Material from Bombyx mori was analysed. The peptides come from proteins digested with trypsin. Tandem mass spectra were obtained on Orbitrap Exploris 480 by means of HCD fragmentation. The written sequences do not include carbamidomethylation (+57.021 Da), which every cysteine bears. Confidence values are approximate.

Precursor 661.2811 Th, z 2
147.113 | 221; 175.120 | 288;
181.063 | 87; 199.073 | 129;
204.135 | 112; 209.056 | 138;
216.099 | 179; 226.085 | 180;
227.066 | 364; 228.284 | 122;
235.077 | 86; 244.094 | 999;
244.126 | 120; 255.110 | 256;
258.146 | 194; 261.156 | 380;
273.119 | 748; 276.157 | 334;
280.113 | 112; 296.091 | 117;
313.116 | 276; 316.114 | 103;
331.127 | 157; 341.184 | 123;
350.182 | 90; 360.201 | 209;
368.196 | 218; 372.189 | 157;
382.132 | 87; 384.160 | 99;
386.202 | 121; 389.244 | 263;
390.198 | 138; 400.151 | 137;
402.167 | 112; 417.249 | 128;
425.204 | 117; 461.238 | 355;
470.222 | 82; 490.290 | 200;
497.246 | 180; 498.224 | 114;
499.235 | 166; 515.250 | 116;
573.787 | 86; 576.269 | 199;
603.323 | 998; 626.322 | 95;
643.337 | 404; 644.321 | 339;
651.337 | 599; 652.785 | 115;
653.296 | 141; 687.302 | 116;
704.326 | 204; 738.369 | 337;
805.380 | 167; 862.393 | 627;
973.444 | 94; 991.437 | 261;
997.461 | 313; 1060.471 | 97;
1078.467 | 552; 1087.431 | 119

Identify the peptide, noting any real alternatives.
1. DQSEGTQDAENK (confident, 99%)

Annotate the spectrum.
147.113 y1, 216.099 a2, 226.085 b2-H2O, 227.066 b2-NH3, 244.094 b2, 261.156 y2, 313.116 b3-H2O, 316.114 internal-DAE, 331.127 b3, 372.189 y3-H2O, 390.198 y3, 402.167 internal-QSEG, 461.238 y4, 576.269 y5, 687.302 y6-NH3, 704.326 y6, 805.380 y7, 862.393 y8, 991.437 y9, 1060.471 y10-H2O, 1078.467 y10

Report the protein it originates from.
Heat shock protein 20.8 (Hsp20.8A, Q9GN07), residues 175 to 186.

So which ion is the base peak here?
The ion b2 accounts for m/z 244.094: the first 2 residues (DQ), charge 1+.

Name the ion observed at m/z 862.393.
At m/z 862.393: y8, corresponding to the last 8 residues (GTQDAENK), charge 1+.

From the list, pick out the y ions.
y1, y2, y3, y4, y5, y6, y7, y8, y9 and y10.